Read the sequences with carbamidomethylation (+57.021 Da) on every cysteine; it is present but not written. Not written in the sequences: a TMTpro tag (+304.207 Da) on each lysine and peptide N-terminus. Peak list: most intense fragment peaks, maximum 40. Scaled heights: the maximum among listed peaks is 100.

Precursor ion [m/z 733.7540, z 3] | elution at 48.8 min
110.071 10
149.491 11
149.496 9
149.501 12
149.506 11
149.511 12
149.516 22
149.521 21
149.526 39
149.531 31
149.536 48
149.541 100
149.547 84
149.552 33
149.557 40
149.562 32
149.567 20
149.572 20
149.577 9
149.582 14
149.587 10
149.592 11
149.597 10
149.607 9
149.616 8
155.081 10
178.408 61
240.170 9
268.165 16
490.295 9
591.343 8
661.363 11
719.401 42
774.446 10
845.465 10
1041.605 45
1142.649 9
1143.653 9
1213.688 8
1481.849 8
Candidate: ANTQPGLATPAVITVTANR (confidence 0.90)
Modifications: only the fixed ones | Formula: C89[13C]7H164N26[15N]2O30 | Theoretical neutral mass: 2198.2344 Da | Mass error: +2.6 ppm | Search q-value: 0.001 | From protein: Lipopolysaccharide-responsive and beige-like anchor protein (LRBA, P50851) | Neutral mass: 2198.240 Da | Termini: one end was not made by the enzyme | Residues whose order the peaks leave open: A1-N2, P5-L7, P10-V12, T14-R19
Ions assigned:
b2	490.295
b3	591.343
y6	661.363
b4	719.401
y7	774.446
y10	1041.605
y11	1142.649
y11 13C	1143.653
y12	1213.688

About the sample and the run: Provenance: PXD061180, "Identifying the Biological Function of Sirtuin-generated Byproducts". Material from Homo sapiens was analysed. Sample conditions: strain: HCT116; material: cell lysate; extract: soluble fraction after 48-58 °C heat gradient; multiplexed treatments: water control, O-acetyl-ADP-ribose, ADP-ribose, nicotinamide, NAD, AMP (1 mM each). enzyme=trypsin. Mass spectrometer: Orbitrap Fusion Lumos. Fragmentation method: HCD.